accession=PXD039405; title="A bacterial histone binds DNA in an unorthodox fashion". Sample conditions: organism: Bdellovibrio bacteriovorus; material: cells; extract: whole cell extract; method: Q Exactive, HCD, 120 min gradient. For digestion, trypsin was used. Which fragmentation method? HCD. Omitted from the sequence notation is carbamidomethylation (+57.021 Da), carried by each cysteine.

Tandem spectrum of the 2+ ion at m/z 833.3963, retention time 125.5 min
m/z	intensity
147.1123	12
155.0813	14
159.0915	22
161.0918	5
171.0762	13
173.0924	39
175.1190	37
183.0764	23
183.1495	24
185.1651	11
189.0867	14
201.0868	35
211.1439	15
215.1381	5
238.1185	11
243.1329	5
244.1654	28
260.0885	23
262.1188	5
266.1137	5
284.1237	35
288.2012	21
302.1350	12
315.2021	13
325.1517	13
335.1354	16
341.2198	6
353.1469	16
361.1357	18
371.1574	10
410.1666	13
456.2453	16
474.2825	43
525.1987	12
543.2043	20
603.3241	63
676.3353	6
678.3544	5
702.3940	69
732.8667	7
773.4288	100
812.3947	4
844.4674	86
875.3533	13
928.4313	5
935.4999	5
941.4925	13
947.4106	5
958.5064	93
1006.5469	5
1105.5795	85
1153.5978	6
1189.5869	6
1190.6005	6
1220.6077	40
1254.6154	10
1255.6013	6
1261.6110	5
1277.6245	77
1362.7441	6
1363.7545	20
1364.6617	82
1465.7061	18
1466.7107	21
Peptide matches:
#1 EATSGDFNAAVEWLR (0.99)
Share of listed intensity explained: 77%
Bonds covered: 13 of 14
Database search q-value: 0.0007
Organism: Bdellovibrio bacteriovorus
Specificity: one end was not made by the enzyme
Order not fixed by the main ion series: E1-A2
What each peak is:
159.0915 → imm. W
161.0918 → int TS-28
171.0762 → int TS-18
173.0924 → a2
175.1190 → y1
183.0764 → b2-18
189.0867 → int TS
201.0868 → b2
260.0885 → int SGD
262.1188 → int FN
284.1237 → b3-18
288.2012 → y2
302.1350 → b3
361.1357 → int TSGD
371.1574 → b4-18
474.2825 → y3
543.2043 → b6-18
603.3241 → y4
702.3940 → y5
773.4288 → y6
844.4674 → y7
875.3533 → b9-18
941.4925 → y8-17
958.5064 → y8
1105.5795 → y9
1220.6077 → y10
1277.6245 → y11
1364.6617 → y12
1465.7061 → y13
1466.7107 → y13+i